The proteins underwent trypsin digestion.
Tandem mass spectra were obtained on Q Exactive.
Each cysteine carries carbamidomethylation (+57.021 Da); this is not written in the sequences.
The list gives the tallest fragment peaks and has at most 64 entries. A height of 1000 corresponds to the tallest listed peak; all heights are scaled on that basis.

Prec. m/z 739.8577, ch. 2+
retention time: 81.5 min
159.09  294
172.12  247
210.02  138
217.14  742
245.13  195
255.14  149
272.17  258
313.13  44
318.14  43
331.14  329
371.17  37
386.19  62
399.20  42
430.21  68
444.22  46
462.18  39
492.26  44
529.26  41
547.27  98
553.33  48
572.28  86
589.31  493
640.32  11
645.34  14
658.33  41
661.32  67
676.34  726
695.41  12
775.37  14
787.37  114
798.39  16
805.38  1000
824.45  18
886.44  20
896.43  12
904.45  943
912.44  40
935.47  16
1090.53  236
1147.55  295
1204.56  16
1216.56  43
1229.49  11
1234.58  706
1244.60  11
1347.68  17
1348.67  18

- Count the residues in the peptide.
  Residues: 13.

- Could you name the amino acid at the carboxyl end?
  It is arginine (R).

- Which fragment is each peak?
  - y(2)+ +PR, 272.17
- y(4)+ +GY, 492.26
- y(5)+ +P, 589.31
- y(6)+ +S, 676.34
- y(7)+ +E, 805.38
- y(8)+ +V, 904.45
- y(9)+ +W, 1090.53
- y(10)+ +G, 1147.55
- y(11)+ +S, 1234.58
- y(12)+ +L, 1347.68
- b(2)+ +ML, 245.13
- y(2)-NH3+, 255.14
- y(5)-NH3+, 572.28
- y(6)-H2O+, 658.33
- y(7)-H2O+, 787.37
- y(8)-H2O+, 886.44
- y(11)-H2O+, 1216.56
- b(4)-H2O+, 371.17
- a(2)+, 217.14
- internal SGW-H2O, 313.13
- internal PGY, 318.14
- internal SGW, 331.14
- internal SGWV, 430.21
- internal LSGW, 444.22
- imm. W, 159.09
- y(12)+ 13C, 1348.67

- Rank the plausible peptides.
  MLSGWVESPGYPR (very high, 99%)

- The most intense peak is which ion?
  You are looking at y(7)+ at m/z 805.38, which corresponds to the last 7 residues (ESPGYPR), charge 1+.

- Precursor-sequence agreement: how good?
  A theoretical m/z of 739.8585 puts the error at -1.0 ppm.

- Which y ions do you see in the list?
  y2, y4, y5, y6, y7, y8, y9, y10, y11 and y12.